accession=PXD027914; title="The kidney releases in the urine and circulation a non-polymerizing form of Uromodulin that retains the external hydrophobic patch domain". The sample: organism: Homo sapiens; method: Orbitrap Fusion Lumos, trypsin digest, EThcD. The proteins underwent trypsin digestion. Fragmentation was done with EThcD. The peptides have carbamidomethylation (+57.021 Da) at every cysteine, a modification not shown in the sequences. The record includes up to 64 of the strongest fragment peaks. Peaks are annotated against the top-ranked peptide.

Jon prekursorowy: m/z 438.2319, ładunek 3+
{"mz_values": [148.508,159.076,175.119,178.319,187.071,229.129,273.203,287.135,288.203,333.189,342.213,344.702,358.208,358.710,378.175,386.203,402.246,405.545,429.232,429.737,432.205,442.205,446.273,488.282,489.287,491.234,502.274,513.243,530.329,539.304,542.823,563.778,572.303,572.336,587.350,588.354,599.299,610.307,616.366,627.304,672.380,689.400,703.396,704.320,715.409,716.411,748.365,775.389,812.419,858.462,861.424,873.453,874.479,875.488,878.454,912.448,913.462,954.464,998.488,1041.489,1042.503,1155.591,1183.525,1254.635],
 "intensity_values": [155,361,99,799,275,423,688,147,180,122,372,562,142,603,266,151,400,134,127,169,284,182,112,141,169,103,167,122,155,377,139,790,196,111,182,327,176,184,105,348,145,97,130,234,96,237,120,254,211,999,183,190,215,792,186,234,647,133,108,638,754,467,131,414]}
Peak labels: 175.12 = y1, 273.20 = c2, 288.20 = y2, 402.25 = c3, 502.27 = z4, 513.24 = b8^2, 539.30 = c4, 599.30 = z9^2, 775.39 = z6, 812.42 = c6, 912.45 = z7, 913.46 = c7, 1041.49 = z8, 1042.50 = c8, 1155.59 = c9
Best match: VREHLCTELR
Certainty: 99%
Formula: C54H93N19O17S
Error: +1.6 ppm
Explained intensity: 30%
Neutral mass: 1311.674 Da
Order not shown by the fragments: L5-C6